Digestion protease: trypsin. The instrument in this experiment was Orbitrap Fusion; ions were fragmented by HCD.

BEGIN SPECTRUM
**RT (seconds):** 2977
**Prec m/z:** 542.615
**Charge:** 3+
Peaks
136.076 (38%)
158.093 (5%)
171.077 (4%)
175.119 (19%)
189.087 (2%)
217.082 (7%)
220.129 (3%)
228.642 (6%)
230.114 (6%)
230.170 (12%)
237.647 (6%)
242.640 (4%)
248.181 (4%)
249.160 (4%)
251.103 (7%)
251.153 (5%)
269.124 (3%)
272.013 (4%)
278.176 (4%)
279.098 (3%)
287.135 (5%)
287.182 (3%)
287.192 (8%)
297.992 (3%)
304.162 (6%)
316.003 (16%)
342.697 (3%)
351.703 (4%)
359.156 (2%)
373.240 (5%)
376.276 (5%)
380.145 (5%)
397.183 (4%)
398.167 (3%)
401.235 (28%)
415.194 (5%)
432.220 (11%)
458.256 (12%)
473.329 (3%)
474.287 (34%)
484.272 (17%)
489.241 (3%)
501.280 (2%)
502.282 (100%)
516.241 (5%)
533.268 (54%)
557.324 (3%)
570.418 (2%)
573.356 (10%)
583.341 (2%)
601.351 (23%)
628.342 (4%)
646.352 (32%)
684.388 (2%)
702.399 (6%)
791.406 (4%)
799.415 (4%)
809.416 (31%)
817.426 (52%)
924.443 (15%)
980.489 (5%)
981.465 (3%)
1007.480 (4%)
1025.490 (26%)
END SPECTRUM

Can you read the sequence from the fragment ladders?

A precursor at m/z 542.615 with charge 3+ means a neutral mass of 1624.823 Da.

Start at 19.018 (water plus a proton) and follow the y series from the C-terminus:
y1 175.119: +156.101 = R
y2 304.162: +129.043 = E
y3 432.220: +128.058 = Q
y4 533.268: +101.048 = T
y5 646.352: +113.084 = L/I
y6 809.416: +163.064 = Y
y7 924.443: +115.027 = D
y8 1025.490: +101.047 = T
The gap from the last y ion to the whole peptide (MH+) is 600.34, which corresponds to residues left unassigned

We read the b series from the N-terminus, starting from a proton (1.007):
b1 287.192: +286.185 = G with the terminal +229.16
b2 401.235: +114.043 = N
b3 502.282: +101.047 = T
b4 601.351: +99.069 = V
b5 702.399: +101.048 = T
b6 817.426: +115.027 = D
b7 980.489: +163.063 = Y

Assigned peptide [+229.1629]-GNTVTDYLTQER, theoretical mass 1624.826 Da. Caveat: nothing in these steps tells L from I.

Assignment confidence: near certain
Fragment matches:
  136.076 Imm-Y
  158.093 y1-17
  175.119 y1
  189.087 internal-TD-28
  217.082 internal-TD
  230.114 internal-TQ
  230.170 tag ion
  251.103 internal-DY-28
  279.098 internal-DY
  287.135 y2-17
  287.192 b1
  304.162 y2
  359.156 internal-TQE
  373.240 a2
  380.145 internal-TDY
  401.235 b2
  415.194 y3-17
  432.220 y3
  474.287 a3
  484.272 b3-18
  502.282 b3
  516.241 y4-17
  533.268 y4
  573.356 a4
  583.341 b4-18
  601.351 b4
  628.342 y5-18
  646.352 y5
  684.388 b5-18
  702.399 b5
  791.406 y6-18
  799.415 b6-18
  809.416 y6
  817.426 b6
  924.443 y7
  980.489 b7
  1007.480 y8-18
  1025.490 y8